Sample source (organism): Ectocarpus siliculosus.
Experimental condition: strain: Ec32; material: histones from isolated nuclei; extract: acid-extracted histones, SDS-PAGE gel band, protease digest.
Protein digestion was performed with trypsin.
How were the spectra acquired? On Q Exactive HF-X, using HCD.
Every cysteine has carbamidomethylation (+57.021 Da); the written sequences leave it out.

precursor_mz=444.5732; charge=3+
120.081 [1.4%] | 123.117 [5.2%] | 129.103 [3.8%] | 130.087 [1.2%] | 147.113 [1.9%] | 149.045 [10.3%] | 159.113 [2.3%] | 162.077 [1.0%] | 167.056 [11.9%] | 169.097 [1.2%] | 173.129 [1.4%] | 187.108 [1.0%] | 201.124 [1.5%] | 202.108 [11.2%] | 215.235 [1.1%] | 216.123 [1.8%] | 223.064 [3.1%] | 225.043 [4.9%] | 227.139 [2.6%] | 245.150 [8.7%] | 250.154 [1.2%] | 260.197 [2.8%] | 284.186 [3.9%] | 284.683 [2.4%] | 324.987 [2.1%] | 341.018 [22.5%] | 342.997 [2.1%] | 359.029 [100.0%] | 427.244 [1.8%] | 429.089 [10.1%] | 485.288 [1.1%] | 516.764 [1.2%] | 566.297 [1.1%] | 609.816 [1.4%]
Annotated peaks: {"129.103": "y1-H2O", "130.087": "y1-NH3", "147.113": "y1", "173.129": "a2", "201.124": "b2", "260.197": "y2", "516.764": "y9 2+", "566.297": "y10 2+", "609.816": "y11 2+"}
Possible sequences:
* LSVGDLKDEDLK | strong
Elemental formula: C57H98N14O22
Monoisotopic mass: 1330.6980 Da
Bonds covered: 5 of 11
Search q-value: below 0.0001
Residues the ladder does not order: G4-D10